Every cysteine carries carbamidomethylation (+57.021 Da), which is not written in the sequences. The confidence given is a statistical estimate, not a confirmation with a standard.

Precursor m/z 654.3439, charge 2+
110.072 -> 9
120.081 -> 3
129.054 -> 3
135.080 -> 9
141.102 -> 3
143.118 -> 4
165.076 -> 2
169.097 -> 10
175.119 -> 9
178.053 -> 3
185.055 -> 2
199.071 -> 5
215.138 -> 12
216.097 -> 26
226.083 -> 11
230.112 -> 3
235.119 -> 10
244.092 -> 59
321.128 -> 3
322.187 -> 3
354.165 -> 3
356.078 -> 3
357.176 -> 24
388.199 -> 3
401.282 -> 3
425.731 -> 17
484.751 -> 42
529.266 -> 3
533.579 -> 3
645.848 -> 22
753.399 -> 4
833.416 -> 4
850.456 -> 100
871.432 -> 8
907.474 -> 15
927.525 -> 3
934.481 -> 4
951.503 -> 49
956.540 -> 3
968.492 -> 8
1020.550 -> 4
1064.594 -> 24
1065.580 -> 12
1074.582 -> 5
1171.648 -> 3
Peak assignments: y(1) at 175.119; y(2) at 322.187; y(6) at 753.399; y(7) at 850.456; y(7)(2+) at 425.731; y(8) at 951.503; y(9) at 1064.594; b(2) at 244.092; b(3) at 357.176; y(8)-NH3 at 934.481; b(2)-H2O at 226.083; a(2) at 216.097; IT internal at 215.138; immonium F at 120.081
Top candidate: NEITPGNFIFR
Confidence in the match: near certain, 99%
Mods: none; Formula: C60H90N16O17; Calculated mass: 1306.6670 Da; Mass error: +4.8 ppm; Explained intensity: 62%; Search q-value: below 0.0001; Protein match: Glycine--tRNA ligase (glyQS, A0A9R0P2W5); Residues: 196-206; Species: Amycolatopsis mediterranei; Precursor neutral mass: 1306.673 Da

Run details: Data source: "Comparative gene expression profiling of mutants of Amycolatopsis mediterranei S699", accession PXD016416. Sample source (organism): Amycolatopsis mediterranei S699. Experimental condition: material: cells. Digestion was done with trypsin. The mass spectrometer used for acquisition was Q Exactive.